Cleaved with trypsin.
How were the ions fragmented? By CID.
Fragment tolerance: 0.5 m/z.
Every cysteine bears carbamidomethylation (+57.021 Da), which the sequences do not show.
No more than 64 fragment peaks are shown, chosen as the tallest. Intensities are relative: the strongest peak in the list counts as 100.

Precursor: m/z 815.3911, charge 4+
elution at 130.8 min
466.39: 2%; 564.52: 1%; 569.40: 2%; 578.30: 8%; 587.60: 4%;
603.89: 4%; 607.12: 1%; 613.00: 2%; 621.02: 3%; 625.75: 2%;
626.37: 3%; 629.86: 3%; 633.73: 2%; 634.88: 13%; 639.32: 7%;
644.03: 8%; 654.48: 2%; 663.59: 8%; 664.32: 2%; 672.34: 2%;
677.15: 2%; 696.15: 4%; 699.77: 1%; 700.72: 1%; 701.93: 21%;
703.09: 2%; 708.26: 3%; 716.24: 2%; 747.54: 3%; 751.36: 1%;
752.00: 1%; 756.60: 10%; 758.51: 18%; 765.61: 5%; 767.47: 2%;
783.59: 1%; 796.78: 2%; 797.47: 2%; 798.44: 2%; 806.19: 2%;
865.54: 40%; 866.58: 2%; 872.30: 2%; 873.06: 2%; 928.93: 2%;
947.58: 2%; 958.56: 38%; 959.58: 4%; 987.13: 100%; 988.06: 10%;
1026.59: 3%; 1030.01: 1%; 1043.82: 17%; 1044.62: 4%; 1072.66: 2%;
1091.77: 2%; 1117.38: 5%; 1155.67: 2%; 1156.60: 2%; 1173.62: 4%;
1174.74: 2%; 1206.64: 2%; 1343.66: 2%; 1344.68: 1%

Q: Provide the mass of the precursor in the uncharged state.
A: The expression (m/z − 1.00728) × 4 evaluates to 3257.535 Da.

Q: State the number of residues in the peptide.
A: 29 residues.

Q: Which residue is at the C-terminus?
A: Arginine, R.

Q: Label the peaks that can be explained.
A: y9(2+) at 603.89, b13-H2O(2+) at 634.88, b6 at 639.32, b13(2+) at 644.03, y11(2+) at 701.93, b15-H2O(2+) at 756.60, y12(2+) at 758.51, b15(2+) at 765.61, y14(2+) at 865.54, y15(2+) at 958.56, y16(2+) at 987.13, b11 at 1026.59, y17(2+) at 1043.82, y18(2+) at 1117.38, b12 at 1173.62, y9 at 1206.64, b14 at 1343.66, b14 iso1 at 1344.68

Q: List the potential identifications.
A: {"TIHEGTGAGSDFLGWVDLPVDYDK[+8.0142]EEFSR[+10.0083]": "99%"}

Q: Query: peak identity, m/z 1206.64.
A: Ion: y9. m/z: 1206.64. Corresponds to the last 9 residues (DYDKEEFSR), charge 1+.

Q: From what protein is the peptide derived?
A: Glucose-6-phosphate isomerase (pgi, A6QFH3), residues 33 to 61.

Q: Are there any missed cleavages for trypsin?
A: Missed cleavages: none.